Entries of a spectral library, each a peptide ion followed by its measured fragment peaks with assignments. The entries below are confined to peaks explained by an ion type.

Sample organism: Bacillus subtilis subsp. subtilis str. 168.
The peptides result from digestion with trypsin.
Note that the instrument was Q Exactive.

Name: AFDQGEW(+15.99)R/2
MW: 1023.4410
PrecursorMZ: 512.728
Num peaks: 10
120.081 100 Imm-F
159.091 11 Imm-W
175.119 14 y1
191.118 82 a2
219.113 20 b2
359.184 7 y2-H2O
377.192 17 y2
563.256 24 y4
691.318 18 y5
806.340 39 y6
P(correct): 90%

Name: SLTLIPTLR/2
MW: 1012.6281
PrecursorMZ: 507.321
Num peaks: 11
173.129 95 a2
175.119 16 y1
201.124 31 b2
284.161 26 b3-H2O
302.171 16 b3
397.247 15 b4-H2O
468.287 7 y4-H2O
486.303 100 y4
599.387 23 y5
712.468 11 y6
813.520 37 y7
P(correct): 99%

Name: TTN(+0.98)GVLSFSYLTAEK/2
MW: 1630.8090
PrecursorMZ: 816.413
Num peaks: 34
102.056 17 Imm-E
120.081 91 Imm-F
129.103 41 y1-H2O
130.086 44 y1-NH3
136.076 17 Imm-Y
147.113 31 y1
157.097 20 internal-GV
175.107 37 a2
185.092 21 b2-H2O
187.145 9 internal-LT-CO
201.124 15 internal-LS
203.102 26 b2
215.139 13 internal-LT
258.147 7 y2-H2O
272.124 27 internal-N(+0.98)GV
274.103 17 internal-TN(+0.98)G
300.119 17 b3-H2O
318.130 12 b3
347.193 11 y3
357.141 16 b4-H2O
373.173 7 internal-TN(+0.98)GV
375.150 39 b4
448.242 32 y4
456.207 17 b5-H2O
474.222 12 b5
561.327 10 y5
724.397 10 y6
793.402 10 y7-H2O
807.401 19 precursor-H2O^2+
811.411 24 y7
958.487 25 y8
1045.525 72 y9
1158.604 100 y10
1429.719 13 y13
P(correct): 99%